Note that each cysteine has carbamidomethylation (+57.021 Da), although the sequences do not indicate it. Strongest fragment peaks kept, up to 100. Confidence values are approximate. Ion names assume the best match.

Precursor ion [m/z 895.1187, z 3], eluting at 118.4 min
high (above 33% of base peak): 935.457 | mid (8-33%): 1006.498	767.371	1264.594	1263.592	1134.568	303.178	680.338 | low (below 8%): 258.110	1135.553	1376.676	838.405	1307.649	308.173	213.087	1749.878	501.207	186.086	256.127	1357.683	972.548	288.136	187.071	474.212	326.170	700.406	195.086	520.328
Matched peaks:
- 187.071: int. EG
- 195.086: int. GH
- 256.127: int. PAS
- 258.110: b3
- 288.136: int. WT
- 303.178: y3
- 308.173: int. GHL
- 474.212: int. WTW
- 501.207: b5
- 680.338: y6
- 767.371: y7
- 838.405: y8
- 935.457: y9
- 1006.498: y10
- 1134.568: y12
- 1263.592: y13
- 1264.594: y13 M+1
- 1307.649: b12
- 1376.676: y14
Possible identities:
#1 GAEGWTWLVGHLIEGAAPASFTEGAR [90%]
Mods: none | Formula: C122H179N33O36 | Theoretical neutral mass: 2682.3190 Da | Cleavages seen: 11 of 25 | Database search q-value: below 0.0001 | Observed mass: 2682.334 Da | Residues the ladder does not order: G1-E3, G4-W5, T6-L12, G15-A16, F21-E23, G24-R26

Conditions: The sample analysed here came from Microbacterium sp. Sample conditions: strain: HG3. The protease here was trypsin. The mass spectrometer used for acquisition was Q Exactive HF.